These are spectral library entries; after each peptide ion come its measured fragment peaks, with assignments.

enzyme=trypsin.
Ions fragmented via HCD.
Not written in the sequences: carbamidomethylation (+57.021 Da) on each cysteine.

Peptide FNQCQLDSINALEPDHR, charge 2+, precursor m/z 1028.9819
146.092=0.04
155.092=0.04
156.077=0.04
157.108=0.04 y1-H2O
158.092=0.04 y1-NH3
173.127=0.04 internal SI-CO
175.119=0.37 y1
178.064=0.05
181.060=0.03
186.087=0.04 internal NA
197.129=0.03
201.123=0.05 internal SI
217.098=0.04
226.082=0.06
228.134=0.02 internal IN
232.139=0.05
235.118=0.02
243.108=0.08 internal NQ
244.074=0.04
245.092=0.04 b2-NH3
252.144=0.04
253.094=0.03 internal DH
262.118=0.12 b2
268.164=0.03
271.083=0.04
272.069=0.08
277.140=0.03
278.077=0.02
278.125=0.02
289.095=0.14 internal QC
294.167=0.07 y2-H2O
295.102=0.02
295.151=0.07 y2-NH3
298.139=0.03
301.130=0.02
309.119=0.04
312.177=1.00 y2
330.181=0.02
332.136=0.02
350.143=0.03 internal PDH
373.151=0.06 b3-NH3
390.177=0.06 b3
399.147=0.02
400.131=0.05
402.178=0.03 internal CQL
403.140=0.03 internal NQC
407.207=0.02
410.179=0.02 y3-NH3
417.158=0.02
420.160=0.02
464.225=0.03
489.219=0.03
507.234=0.06 y4-NH3
524.257=0.20 y4
653.296=0.04 y5
837.416=0.03 y7
934.432=0.02 y8-NH3
951.467=0.06 y8
1064.542=0.03 y9
1151.595=0.07 y10
1152.576=0.05
1156.504=0.02
1266.611=0.04 y11
2051.182=0.02
Reliability: 0.99